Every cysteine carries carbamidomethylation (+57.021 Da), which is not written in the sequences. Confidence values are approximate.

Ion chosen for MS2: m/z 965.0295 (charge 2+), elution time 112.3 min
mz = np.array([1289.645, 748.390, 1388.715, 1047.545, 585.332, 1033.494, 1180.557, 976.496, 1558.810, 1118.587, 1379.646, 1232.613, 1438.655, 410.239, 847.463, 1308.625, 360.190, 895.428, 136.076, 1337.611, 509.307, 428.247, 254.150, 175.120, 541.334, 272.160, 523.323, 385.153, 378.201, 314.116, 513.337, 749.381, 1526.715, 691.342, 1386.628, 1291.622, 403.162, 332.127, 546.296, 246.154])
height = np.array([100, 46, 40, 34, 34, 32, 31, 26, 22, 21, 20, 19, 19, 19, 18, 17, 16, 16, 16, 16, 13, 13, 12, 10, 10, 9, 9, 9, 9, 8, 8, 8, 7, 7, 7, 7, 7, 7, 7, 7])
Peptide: ALSVGLVGNAAEVYPEIAR
Chance of being right: 99%
Chemical formula: C86H141N23O27; Calculated monoisotopic mass: 1928.0367 Da; Intensity explained: 67%; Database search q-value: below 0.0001; Stretches of unproven order: A1-S3, P15-I17
Explained peaks: 136.08 (imm. Y) | 175.12 (y1) | 246.15 (y2) | 254.15 (b3-H2O) | 272.16 (b3) | 360.19 (internal-VYP) | 410.24 (b5-H2O) | 428.25 (b5) | 513.34 (a6) | 523.32 (b6-H2O) | 541.33 (b6) | 585.33 (y5) | 748.39 (y6) | 847.46 (y7) | 976.50 (y8) | 1047.55 (y9) | 1118.59 (y10) | 1232.61 (y11) | 1289.65 (y12) | 1388.72 (y13) | 1558.81 (y15)
Probably co-isolated: LTYLTGGDNVFGPDFGGAK/2 at m/z 964.98, with 378.20 (b3) | 691.34 (y7) | 895.43 (y9) | 1337.61 (y14) | 1438.66 (y15)

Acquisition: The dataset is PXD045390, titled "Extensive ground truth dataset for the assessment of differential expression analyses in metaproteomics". Protein digestion was performed with trypsin. The instrument was Orbitrap Exploris 480, and the fragmentation method was HCD.